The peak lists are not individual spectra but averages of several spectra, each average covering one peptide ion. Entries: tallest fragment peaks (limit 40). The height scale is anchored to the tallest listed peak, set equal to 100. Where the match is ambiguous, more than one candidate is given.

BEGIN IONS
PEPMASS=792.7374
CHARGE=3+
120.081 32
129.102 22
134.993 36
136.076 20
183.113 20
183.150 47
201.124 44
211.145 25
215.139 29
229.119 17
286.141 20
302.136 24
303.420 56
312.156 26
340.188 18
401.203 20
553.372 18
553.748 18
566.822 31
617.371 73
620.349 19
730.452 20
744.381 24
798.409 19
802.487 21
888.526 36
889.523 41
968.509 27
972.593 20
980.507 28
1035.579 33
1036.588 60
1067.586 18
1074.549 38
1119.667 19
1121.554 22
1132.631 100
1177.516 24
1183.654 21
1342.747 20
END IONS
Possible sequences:
- VEGMSLEEARNAAVEAVFALNR: 60%
- none of these: 40%
Peak identities: 120.081 = immonium F | 201.124 = a2 | 229.119 = b2 | 286.141 = b3 | 620.349 = y5 | 980.507 = y18++ | 1074.549 = y20++

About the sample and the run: organism=Escherichia coli. The spectra were recorded with HCD fragmentation.